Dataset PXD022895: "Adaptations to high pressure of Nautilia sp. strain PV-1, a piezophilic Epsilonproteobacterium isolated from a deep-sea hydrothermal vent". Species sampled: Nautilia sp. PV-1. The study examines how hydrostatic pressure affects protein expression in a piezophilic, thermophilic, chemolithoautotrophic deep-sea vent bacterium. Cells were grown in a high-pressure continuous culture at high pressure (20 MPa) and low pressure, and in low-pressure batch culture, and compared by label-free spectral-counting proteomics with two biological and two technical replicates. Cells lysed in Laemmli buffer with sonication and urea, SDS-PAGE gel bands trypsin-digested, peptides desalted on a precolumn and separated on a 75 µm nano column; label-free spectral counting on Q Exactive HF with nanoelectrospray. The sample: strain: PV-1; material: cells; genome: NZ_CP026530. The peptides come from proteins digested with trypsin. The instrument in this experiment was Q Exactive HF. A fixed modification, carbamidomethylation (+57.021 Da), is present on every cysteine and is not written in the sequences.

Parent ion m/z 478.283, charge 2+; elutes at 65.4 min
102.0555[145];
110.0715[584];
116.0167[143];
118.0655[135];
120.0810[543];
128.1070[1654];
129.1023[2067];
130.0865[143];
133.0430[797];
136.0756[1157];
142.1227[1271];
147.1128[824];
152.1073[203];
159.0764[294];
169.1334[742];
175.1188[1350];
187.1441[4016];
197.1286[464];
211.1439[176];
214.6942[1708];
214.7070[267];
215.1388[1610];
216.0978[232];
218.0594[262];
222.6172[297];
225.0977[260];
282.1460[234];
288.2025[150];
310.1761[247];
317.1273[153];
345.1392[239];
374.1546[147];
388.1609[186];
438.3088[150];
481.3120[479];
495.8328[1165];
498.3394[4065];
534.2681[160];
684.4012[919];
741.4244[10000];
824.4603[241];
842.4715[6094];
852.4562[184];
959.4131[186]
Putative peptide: LTGGEPLLR
Confidence in the match: firm
Modified residues: none | Chemical formula: C42H74N12O13 | Matched intensity: 66% | Backbone bonds with an ion: 6 of 8
Fragment annotation: {"175.1188": "y1 +R", "288.2025": "y2 +L", "498.3394": "y4 +PL", "684.4012": "y6 +GE", "741.4244": "y7 +G", "842.4715": "y8 +T", "215.1388": "b2 +LT", "481.3120": "y4-NH3", "824.4603": "y8-H2O", "197.1286": "b2-H2O", "187.1441": "a2", "159.0764": "internal TG", "211.1439": "internal PL", "216.0978": "internal TGG", "345.1392": "internal TGGE", "102.0555": "imm. E"}